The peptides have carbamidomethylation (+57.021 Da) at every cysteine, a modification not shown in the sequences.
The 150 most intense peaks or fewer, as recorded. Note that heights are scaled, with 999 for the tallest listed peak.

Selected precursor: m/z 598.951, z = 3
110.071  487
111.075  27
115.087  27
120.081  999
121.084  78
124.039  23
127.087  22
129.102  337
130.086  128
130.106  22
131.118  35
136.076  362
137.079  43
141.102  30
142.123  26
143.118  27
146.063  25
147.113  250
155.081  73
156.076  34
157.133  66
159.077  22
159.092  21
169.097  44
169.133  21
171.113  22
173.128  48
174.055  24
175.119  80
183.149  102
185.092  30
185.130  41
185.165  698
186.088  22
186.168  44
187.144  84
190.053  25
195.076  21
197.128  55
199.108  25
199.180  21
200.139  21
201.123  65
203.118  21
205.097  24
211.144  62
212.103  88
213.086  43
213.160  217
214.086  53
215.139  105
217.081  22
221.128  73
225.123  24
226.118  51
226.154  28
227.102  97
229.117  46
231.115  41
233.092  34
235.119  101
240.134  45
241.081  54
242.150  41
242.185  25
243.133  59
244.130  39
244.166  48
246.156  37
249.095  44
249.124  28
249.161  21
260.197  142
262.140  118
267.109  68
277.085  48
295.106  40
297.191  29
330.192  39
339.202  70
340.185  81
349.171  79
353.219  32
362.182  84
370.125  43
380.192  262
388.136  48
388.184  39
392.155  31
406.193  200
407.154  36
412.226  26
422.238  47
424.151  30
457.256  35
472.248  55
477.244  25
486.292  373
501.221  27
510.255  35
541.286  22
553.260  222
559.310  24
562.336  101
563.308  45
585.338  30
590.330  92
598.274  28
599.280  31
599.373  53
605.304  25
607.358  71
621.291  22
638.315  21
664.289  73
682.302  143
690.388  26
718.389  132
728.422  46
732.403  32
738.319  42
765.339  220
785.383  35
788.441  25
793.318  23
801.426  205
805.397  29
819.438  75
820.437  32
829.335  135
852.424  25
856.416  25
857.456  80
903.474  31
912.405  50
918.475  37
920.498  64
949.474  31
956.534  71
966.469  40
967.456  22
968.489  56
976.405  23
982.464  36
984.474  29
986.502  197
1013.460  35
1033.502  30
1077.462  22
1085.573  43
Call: LEHPLQTFM(ox)EFGSDK (99%)
Mods: oxidation on M9; Calculated mass: 1793.8294 Da; Share of listed intensity explained: 45%; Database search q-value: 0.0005; Measured neutral mass: 1793.831 Da
Fragment annotation:
  147.113 y1
  262.140 y2
  349.171 y3
  406.193 y4
  553.260 y5
  682.302 y6
  829.335 y7
  976.405 y8
  1077.462 y9
  243.133 b2
  380.192 b3
  477.244 b4
  590.330 b5
  718.389 b6
  819.438 b7
  129.102 y1-H2O
  130.086 y1-NH3
  244.130 y2-H2O
  388.184 y4-H2O
  664.289 y6-H2O
  765.339 y7-CH4SO
  912.405 y8-CH4SO
  1013.460 y9-CH4SO
  225.123 b2-H2O
  362.182 b3-H2O
  801.426 b7-H2O
  949.474 b8-NH3
  215.139 a2
  562.336 a5
  690.388 a6
  339.202 int PLQ
  407.154 int FGSD
  424.151 int FM(ox)E
  110.071 Imm-H
  120.081 Imm-F
  111.075 Imm-H isotope
  121.084 Imm-F isotope
  130.106 y1-H2O isotope
  820.437 b7 isotope

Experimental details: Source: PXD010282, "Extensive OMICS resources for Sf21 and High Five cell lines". The study covers Spodoptera frugiperda and Trichoplusia ni. Conditions of this sample: strain: Sf21; material: cells; extract: tryptic peptides, high pH reversed-phase prefractionated; method: MaxQuant Andromeda peak list, HCD FTMS. The protease used was trypsin. Fragment peaks have been charge-reduced to 1+ wherever their charge could be determined.